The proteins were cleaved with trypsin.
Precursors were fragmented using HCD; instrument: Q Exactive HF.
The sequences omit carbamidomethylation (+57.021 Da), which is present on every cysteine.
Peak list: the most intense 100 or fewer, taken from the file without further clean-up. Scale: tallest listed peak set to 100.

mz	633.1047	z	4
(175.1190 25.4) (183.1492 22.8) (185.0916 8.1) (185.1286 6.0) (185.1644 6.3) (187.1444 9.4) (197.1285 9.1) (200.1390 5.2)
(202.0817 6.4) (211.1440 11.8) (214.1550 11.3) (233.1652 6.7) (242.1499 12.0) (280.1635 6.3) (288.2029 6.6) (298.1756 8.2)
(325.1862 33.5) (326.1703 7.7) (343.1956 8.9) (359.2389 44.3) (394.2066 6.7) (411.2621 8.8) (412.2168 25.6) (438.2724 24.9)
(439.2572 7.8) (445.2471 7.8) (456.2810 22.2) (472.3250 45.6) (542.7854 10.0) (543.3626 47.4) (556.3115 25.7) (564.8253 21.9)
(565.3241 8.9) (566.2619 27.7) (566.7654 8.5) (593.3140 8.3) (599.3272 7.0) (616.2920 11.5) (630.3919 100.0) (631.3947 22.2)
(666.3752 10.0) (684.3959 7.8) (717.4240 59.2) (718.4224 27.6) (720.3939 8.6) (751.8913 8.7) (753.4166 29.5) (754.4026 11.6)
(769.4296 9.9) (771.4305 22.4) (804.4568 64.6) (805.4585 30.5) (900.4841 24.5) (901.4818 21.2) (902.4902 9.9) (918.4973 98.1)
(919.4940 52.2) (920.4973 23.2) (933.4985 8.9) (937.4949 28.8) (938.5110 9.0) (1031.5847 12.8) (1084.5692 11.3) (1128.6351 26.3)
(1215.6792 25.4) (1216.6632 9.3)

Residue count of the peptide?
A total of 24 residues.

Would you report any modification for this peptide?
Negative.

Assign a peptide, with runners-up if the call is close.
QITIIDSPSFIVSPLNSSSALALR (confidence 99%)

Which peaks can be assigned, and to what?
175.1190 (y1), 288.2029 (y2), 359.2389 (y3), 472.3250 (y4), 543.3626 (y5), 630.3919 (y6), 717.4240 (y7), 804.4568 (y8), 918.4973 (y9), 1031.5847 (y10), 1128.6351 (y11), 564.8253 (y11^2), 242.1499 (b2), 343.1956 (b3), 456.2810 (b4), 684.3959 (b6), 771.4305 (b7), 900.4841 (y9-H2O), 556.3115 (y11-NH3^2), 599.3272 (y12-H2O^2), 325.1862 (b3-H2O), 326.1703 (b3-NH3), 438.2724 (b4-H2O), 439.2572 (b4-NH3), 666.3752 (b6-H2O), 753.4166 (b7-H2O), 754.4026 (b7-NH3), 937.4949 (b9-H2O), 1084.5692 (b10-H2O), 214.1550 (a2), 183.1492 (int. PL-CO), 185.0916 (int. SP), 185.1286 (int. AL), 202.0817 (int. NS), 211.1440 (int. PL), 280.1635 (int. SPL-H2O), 298.1756 (int. SPL), 412.2168 (int. SPLN), 445.2471 (int. PSFI), 565.3241 (y11^2+i), 631.3947 (y6+i), 718.4224 (y7+i), 805.4585 (y8+i), 901.4818 (y9-H2O+i), 902.4902 (y9-H2O+2i), 919.4940 (y9+i), 920.4973 (y9+2i)

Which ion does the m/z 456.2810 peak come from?
mz=456.2810; ion=b4; description=the first 4 residues (QITI), charge 1+

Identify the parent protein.
Guanine nucleotide-binding protein-like 3 (GNL3, Q9BVP2), residues 300 to 323.

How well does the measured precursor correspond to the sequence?
The expected m/z is 633.1035, making the error +1.9 ppm.